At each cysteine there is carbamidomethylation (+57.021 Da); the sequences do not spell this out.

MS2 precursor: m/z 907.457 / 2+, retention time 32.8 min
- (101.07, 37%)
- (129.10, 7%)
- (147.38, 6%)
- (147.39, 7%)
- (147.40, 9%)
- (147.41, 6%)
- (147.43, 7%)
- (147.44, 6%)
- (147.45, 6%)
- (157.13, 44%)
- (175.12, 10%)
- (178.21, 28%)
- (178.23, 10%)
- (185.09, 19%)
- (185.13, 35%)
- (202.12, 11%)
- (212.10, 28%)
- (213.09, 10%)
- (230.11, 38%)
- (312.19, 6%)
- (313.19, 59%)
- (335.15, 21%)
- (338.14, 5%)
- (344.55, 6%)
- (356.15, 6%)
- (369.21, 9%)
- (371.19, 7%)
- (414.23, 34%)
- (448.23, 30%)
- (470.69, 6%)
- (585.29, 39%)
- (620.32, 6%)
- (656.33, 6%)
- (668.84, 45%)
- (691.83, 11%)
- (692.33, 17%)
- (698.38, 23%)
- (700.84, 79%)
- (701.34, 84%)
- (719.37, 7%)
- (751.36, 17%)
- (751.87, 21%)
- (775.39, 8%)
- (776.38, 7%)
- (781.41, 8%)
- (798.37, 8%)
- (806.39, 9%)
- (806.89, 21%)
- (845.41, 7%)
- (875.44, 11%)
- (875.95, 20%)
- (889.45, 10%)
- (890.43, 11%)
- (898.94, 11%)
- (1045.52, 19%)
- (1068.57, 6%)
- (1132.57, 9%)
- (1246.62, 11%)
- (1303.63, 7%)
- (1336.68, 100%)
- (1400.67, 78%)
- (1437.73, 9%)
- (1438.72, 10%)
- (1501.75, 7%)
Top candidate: AIQTPGNSSLM[Oxidation]LHLCR (0.99)
Mods: oxidation on M11
Chemical formula: C75H128N24O24S2
Explained intensity: 80%
Bonds covered: 13 of 15
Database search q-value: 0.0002
Stretches of unproven order: A1-I2, S9-L10
Marked peaks: 101.07: imm. Q, 157.13: a2, 175.12: y1, 185.13: b2, 202.12: internal QT-CO, 212.10: internal QT-H2O, 230.11: internal QT, 313.19: b3, 335.15: y2, 356.15: internal PGNS, 414.23: b4, 448.23: y3, 585.29: y4, 668.84: y12-CH4SO++, 691.83: y12-H2O++, 692.33: y12-NH3++, 698.38: y5, 700.84: y12++, 701.34: y12++ M+1, 719.37: y13-CH4SO++, 751.36: y13++, 751.87: y13++ M+1, 781.41: y6-CH4SO, 806.39: y14-H2O++, 806.89: y14-NH3++, 845.41: y6, 898.94: parent-NH3++, 1045.52: y8, 1132.57: y9, 1246.62: y10, 1303.63: y11, 1336.68: y12-CH4SO, 1400.67: y12, 1437.73: y13-CH4SO, 1438.72: y13-CH4SO M+1, 1501.75: y13

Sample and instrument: Recorded for this sample: run type: standard; material: synthetic tryptic peptide pool. The spectra come from Orbitrap Fusion ETD, and fragmentation was by HCD. These are synthetic peptides, not a digest.